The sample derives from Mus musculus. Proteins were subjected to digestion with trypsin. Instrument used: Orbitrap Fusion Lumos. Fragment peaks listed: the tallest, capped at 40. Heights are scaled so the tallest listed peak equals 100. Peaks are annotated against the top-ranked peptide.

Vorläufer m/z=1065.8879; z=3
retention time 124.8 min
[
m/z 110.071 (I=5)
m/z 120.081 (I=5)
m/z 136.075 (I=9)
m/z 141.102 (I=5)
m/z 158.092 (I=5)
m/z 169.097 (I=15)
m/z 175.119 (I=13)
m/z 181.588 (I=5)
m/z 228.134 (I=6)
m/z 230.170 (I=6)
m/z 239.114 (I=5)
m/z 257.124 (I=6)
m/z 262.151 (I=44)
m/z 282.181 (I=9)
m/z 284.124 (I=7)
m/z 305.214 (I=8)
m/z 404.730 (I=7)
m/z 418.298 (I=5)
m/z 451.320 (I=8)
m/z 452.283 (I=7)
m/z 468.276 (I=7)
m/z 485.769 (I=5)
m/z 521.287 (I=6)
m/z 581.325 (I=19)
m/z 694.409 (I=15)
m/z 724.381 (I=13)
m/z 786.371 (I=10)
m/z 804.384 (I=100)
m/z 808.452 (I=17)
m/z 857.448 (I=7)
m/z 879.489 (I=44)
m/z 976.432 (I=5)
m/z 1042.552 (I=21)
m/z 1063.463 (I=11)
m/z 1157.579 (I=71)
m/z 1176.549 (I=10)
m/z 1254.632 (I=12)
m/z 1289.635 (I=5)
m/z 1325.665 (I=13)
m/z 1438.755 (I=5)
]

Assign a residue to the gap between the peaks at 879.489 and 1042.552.
The residue mass of tyrosine (Y) is 163.063, which matches the gap of 163.063.

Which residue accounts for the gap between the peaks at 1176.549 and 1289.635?
The match is leucine or isoleucine (L/I): gap 113.086, residue mass 113.084.

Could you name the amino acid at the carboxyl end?
It is arginine (R).

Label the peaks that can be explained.
175.12 = y1 | 262.15 = y2 | 804.38 = y8 | 976.43 = y10 | 1063.46 = y11 | 1176.55 = y12 | 1289.64 = y13 | 452.28 = b1 | 581.33 = b2 | 694.41 = b3 | 808.45 = b4 | 879.49 = b5 | 1042.55 = b6 | 1157.58 = b7 | 1254.63 = b8 | 1325.67 = b9 | 1438.76 = b10 | 158.09 = y1-17 | 786.37 = y8-18 | 141.10 = int(PA-28) | 169.10 = int(PA) | 228.13 = int(IN) | 257.12 = int(QQ) | 282.18 = int(PAI) | 284.12 = int(DPA) | 120.08 = Imm-F | 136.08 = Imm-Y | 305.21 = intact tag

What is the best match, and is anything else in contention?
(tmtpro)-FEINAYDPAIVQQLILSGDPSSGVDSR
ID confidence: almost certain, 99%

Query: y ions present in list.
y1, y2, y8, y10, y11, y12 and y13.

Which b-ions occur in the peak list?
b1, b2, b3, b4, b5, b6, b7, b8, b9 and b10.

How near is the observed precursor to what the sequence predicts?
Against the calculated m/z of 1065.8879, the error is 0.0 ppm.

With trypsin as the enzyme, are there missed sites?
No site was missed.